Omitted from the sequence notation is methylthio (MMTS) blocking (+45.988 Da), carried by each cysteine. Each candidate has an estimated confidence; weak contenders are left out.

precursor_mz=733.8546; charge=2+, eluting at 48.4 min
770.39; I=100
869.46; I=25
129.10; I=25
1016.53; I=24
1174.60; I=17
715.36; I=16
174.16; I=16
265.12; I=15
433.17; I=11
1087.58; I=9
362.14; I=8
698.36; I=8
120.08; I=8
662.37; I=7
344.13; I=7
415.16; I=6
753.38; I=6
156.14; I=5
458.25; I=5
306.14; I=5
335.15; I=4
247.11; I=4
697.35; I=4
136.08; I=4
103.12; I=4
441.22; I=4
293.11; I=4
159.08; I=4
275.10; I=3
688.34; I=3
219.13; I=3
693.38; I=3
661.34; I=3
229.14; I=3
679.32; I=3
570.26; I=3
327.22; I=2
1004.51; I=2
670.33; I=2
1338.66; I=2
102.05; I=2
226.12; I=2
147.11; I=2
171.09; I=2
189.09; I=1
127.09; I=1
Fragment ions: a1 = 102.05; imm F = 120.08; imm Y = 136.08; a2 = 265.12; b2-H2O = 275.10; b2 = 293.11; SAF internal = 306.14; b3-H2O = 362.14; b4-H2O = 433.17; y3-NH3 = 441.22; y3 = 458.25; y6 = 770.39; y7 = 869.46; y8 = 1016.53; y9 = 1087.58; y10 = 1174.60
Peptide candidates:
#1 EYSAFVPTNPWR: 99%
Monoisotopic mass: 1465.6990 Da
Precursor mass error: -3.0 ppm
Intensity explained: 61%
Cleavages seen: 6 of 11
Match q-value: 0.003
Protein: Invertase 2 (SUC2, P00724)
Location: 312-323
Protein's organism: Saccharomyces cerevisiae
Specificity: one end was not made by the enzyme

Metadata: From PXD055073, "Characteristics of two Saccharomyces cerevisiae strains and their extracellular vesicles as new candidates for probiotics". This one is from Saccharomyces cerevisiae. Recorded for this sample: material: extracellular vesicles. The protease here was trypsin. Instrument = Q Exactive.